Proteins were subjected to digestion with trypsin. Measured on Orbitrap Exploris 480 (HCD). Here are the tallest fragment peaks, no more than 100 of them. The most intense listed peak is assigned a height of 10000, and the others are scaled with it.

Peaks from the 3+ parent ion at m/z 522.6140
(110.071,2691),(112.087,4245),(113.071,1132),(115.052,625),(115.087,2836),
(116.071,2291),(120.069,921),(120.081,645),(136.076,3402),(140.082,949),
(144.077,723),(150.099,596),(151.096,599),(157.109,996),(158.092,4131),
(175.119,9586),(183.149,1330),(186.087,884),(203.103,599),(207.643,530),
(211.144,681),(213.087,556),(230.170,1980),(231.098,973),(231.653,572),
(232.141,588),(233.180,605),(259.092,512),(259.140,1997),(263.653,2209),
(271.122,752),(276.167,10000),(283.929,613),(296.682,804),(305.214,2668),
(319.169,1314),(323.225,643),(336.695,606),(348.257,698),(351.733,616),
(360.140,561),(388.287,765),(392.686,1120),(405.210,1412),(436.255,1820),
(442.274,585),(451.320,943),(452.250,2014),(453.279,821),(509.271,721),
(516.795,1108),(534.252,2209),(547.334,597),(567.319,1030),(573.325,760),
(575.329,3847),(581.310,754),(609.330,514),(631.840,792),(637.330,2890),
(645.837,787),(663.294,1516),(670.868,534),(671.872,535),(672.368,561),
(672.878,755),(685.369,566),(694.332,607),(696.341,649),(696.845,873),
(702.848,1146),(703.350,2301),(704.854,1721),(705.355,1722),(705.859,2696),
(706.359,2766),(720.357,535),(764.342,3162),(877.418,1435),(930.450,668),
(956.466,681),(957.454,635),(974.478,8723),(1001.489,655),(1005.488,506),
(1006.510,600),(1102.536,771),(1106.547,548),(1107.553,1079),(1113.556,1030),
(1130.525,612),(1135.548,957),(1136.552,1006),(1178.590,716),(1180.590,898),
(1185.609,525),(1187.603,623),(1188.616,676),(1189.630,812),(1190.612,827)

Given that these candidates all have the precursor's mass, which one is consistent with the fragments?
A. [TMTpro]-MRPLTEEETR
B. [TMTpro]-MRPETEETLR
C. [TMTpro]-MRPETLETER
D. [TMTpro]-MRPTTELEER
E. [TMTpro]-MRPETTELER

[TMTpro]-MRPLTEEETR, listed as A. The number of matched b and y ions is 12 for A, 5 for B, 10 for C, 7 for D and 6 for E.

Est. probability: 0.99
Explained peaks: imm R-NH3 at 112.087, y1-H2O at 157.109, y1-NH3 at 158.092, y1 at 175.119, internal PL-CO at 183.149, internal TE-CO at 203.103, internal PL at 211.144, internal TE-H2O at 213.087, internal TE at 231.098, internal EE at 259.092, y2-NH3 at 259.140, y2 at 276.167, b2^2 at 296.682, intact tag at 305.214, b3-NH3^2 at 336.695, internal TEE at 360.140, y3 at 405.210, b1 at 436.255, b6^2 at 516.795, y4 at 534.252, b2-NH3 at 575.329, b8-NH3^2 at 637.330, b8^2 at 645.837, y5 at 663.294, y6 at 764.342, y7 at 877.418, y8-H2O at 956.466, y8-NH3 at 957.454, y8 at 974.478, y9-NH3 at 1113.556